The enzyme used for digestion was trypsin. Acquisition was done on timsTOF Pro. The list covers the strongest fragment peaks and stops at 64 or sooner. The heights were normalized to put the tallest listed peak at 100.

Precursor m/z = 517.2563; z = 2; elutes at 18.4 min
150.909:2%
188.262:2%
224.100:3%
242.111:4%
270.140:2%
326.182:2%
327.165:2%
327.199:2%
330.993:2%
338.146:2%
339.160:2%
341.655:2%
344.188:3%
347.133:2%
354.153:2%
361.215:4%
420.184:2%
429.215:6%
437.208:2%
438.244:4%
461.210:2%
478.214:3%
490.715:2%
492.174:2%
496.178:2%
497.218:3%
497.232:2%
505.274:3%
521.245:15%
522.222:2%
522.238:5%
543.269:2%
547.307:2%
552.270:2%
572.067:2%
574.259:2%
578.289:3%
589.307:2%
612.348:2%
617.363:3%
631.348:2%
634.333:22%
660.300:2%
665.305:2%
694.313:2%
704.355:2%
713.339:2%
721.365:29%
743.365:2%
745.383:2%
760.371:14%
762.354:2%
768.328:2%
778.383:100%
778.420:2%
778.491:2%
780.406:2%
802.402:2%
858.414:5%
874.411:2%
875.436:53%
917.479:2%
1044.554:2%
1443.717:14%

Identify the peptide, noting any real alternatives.
ASPGSLC(+57.02)SVR
Estimated confidence: 99%

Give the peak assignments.
y7+ = 778.38, y8+ = 875.44, y6+ = 721.37, y5+ = 634.33, y4+ = 521.25, y7-H2O+ = 760.37, y8-H2O++ = 429.22, y8-NH3+ = 858.41, int(SPG) = 242.11, y3+ = 361.22, int(SPG-H2O) = 224.10, y3-NH3+ = 344.19

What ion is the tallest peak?
m/z 778.383, ion y7+, the last 7 residues (GSLCSVR), charge 1+.

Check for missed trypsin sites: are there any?
No site was missed.

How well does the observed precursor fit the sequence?
The error is -4.0 ppm, given a calculated m/z of 517.2584.

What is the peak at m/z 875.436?
The signal at m/z 875.436 corresponds to y8+, namely the last 8 residues (PGSLCSVR), charge 1+.